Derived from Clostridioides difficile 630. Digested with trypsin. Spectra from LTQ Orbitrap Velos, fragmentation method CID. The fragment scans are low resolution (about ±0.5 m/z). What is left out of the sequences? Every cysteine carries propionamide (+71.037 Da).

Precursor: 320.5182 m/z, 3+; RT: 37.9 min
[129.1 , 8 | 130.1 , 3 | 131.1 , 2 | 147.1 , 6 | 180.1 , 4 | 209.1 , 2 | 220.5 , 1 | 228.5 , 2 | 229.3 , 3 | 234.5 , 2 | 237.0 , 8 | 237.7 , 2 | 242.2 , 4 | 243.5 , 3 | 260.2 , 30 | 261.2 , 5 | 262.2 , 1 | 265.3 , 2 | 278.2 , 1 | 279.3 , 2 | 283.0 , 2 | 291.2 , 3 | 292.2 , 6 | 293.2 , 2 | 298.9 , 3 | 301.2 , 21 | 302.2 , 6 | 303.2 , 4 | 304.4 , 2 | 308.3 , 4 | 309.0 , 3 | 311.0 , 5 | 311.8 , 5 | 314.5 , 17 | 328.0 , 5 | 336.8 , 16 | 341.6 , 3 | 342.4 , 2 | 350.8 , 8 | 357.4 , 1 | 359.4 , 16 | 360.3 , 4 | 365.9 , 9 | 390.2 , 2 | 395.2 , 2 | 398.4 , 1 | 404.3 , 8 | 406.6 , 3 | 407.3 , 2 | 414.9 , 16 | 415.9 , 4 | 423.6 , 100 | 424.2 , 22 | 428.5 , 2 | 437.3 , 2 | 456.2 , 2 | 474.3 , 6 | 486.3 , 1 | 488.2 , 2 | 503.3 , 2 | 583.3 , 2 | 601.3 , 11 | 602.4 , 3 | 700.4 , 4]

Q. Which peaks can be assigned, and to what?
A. y7(2+) = 423.6, y2 = 260.2, b5(2+) = 301.2, parent-H2O(3+) = 314.5, y3 = 359.4, y7-H2O(2+) = 414.9, b5 = 601.3, y1-H2O = 129.1, y1 = 147.1, y4 = 474.3, b6 = 700.4, y3 iso1 = 360.3, b5 iso1 = 602.4, b5-H2O = 583.3, b4 = 486.3

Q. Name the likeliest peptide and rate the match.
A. LKDEDVIK - 99%

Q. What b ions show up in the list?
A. b4, b5 and b6.

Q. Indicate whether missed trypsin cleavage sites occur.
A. 1: after K2.

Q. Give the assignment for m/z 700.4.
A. The signal at m/z 700.4 is annotated b6: the first 6 residues (LKDEDV), charge 1+.